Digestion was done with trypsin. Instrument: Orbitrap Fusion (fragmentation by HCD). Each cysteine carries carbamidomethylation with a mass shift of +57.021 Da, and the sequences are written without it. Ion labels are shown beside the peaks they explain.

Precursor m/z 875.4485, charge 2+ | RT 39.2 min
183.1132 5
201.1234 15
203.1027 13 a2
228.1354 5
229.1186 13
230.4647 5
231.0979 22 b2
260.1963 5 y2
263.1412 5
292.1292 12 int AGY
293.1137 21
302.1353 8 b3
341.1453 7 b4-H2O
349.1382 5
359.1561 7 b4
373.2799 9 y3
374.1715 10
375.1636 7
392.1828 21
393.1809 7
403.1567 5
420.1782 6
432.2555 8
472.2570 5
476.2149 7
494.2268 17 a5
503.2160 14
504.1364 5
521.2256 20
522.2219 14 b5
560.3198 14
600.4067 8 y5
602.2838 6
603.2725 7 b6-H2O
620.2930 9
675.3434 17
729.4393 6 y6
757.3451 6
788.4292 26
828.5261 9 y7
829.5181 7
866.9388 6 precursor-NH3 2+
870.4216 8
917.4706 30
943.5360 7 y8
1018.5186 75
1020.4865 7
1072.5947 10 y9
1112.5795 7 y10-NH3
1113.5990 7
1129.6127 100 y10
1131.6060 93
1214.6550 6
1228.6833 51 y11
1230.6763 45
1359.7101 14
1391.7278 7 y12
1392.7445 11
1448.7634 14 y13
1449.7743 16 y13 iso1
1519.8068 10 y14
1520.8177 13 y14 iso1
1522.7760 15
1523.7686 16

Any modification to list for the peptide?
Negative.

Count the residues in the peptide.
A total of 16 residues.

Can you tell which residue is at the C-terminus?
Lysine, written K.

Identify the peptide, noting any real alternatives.
TEAGYVGEDVENILLK
Certainty: 99%

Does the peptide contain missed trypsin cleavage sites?
None were missed.